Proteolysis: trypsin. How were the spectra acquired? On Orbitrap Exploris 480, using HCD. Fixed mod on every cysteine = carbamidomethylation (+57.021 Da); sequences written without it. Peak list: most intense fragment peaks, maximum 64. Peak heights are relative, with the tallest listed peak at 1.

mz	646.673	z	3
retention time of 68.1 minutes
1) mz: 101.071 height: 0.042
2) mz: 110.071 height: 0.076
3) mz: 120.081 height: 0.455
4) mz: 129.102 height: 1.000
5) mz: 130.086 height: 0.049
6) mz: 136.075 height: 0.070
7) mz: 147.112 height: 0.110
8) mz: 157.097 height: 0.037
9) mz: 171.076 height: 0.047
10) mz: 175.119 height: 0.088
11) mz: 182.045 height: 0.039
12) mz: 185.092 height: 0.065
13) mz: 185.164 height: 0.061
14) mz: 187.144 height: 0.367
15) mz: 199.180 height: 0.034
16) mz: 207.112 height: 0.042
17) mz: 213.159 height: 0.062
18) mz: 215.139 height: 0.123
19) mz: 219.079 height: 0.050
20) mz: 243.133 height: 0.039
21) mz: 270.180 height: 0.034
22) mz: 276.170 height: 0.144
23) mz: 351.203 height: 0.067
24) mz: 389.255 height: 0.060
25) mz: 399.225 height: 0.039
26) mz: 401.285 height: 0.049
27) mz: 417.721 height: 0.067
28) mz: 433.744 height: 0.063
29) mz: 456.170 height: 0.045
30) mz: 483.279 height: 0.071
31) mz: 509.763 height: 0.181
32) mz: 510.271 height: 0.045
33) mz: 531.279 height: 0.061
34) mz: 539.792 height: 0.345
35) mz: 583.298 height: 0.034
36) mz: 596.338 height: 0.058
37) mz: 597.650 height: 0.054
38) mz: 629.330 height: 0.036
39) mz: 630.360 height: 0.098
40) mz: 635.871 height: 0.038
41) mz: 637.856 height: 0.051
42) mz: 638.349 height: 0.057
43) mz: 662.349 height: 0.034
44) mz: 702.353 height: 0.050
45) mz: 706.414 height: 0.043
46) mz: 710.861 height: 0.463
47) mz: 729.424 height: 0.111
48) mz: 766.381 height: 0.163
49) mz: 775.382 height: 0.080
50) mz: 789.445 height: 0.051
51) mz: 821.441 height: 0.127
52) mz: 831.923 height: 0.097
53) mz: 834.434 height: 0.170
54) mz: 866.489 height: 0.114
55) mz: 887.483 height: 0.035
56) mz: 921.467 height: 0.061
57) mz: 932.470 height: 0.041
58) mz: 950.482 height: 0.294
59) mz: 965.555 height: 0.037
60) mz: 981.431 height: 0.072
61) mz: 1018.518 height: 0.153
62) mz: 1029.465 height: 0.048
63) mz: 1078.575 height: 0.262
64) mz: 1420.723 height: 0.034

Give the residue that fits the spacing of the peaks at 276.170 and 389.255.
Observed difference: 113.085. Matching residue: leucine or isoleucine (L/I). Residue mass: 113.084.

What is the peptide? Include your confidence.
FKIEPNEDVHVNDLIR (prob. 99%)

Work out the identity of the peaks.
- 110.07: immonium H
- 120.08: immonium F
- 175.12: y1
- 276.17: b2
- 389.26: b3
- 401.29: y3
- 433.74: y7 2+
- 456.17: internal PNED
- 483.28: y8 2+
- 597.65: y15 3+
- 630.36: y5
- 702.35: y12-NH3 2+
- 710.86: y12 2+
- 729.42: y6
- 766.38: y13-H2O 2+
- 775.38: y13 2+
- 831.92: y14 2+
- 866.49: y7
- 965.56: y8
- 1420.72: y12
Apparently also in the isolation window: TLKEDILEGFK/2 at m/z 646.86, with y1 147.11, b2 215.14, y3 351.20, y6 706.41, y7 821.44, y8 950.48, y9 1078.58